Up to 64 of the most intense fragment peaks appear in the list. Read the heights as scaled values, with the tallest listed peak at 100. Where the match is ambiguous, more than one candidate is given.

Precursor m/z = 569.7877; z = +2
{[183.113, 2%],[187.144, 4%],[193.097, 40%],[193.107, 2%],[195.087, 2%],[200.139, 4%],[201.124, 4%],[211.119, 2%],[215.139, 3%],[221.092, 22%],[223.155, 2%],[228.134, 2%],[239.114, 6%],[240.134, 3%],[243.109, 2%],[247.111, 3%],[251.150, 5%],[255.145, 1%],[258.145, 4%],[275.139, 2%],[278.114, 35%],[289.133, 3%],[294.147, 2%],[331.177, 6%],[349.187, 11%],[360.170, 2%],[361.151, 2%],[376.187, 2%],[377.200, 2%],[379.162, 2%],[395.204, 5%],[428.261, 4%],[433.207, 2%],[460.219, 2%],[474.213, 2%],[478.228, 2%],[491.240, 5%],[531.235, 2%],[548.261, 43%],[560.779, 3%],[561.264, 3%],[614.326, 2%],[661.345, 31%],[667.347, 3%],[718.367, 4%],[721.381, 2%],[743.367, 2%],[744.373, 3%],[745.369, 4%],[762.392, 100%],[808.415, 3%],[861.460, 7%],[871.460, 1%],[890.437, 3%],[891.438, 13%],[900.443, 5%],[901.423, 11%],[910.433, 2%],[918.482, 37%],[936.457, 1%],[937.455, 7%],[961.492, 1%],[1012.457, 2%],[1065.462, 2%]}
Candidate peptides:
- GYGVTLGNAMR - confident
Elemental formula: C48H79N15O15S; Calculated monoisotopic mass: 1137.5601 Da; Mass error: +0.7 ppm; Matched intensity: 55%; Backbone bonds with an ion: 6 of 10; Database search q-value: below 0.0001; Neutral mass: 1137.561 Da
Annotated peaks:
183.113 internal VT-H2O
187.144 internal TL-CO
193.097 a2
201.124 internal VT
215.139 internal TL
221.092 b2
240.134 internal GVT-H2O
243.109 internal GNA
258.145 internal GVT
278.114 b3
289.133 y2-NH3
331.177 y6(2+)
360.170 y3-NH3
377.200 y3
460.219 b5-H2O
474.213 y4-NH3
478.228 b5
491.240 y4
531.235 y5-NH3
548.261 y5
560.779 precursor-H2O(2+)
661.345 y6
744.373 b8-H2O
745.369 y7-NH3
861.460 y8
918.482 y9
Another precursor seems to contribute: VM[+15.9949]FEADGVPR [z=2] - b2 247.111, y4 428.261, y6 614.326, y7 743.367, y8 890.437

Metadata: The analysed material came from Chlorobaculum tepidum TLS. The proteins were cleaved with trypsin. Fragmentation mode: HCD.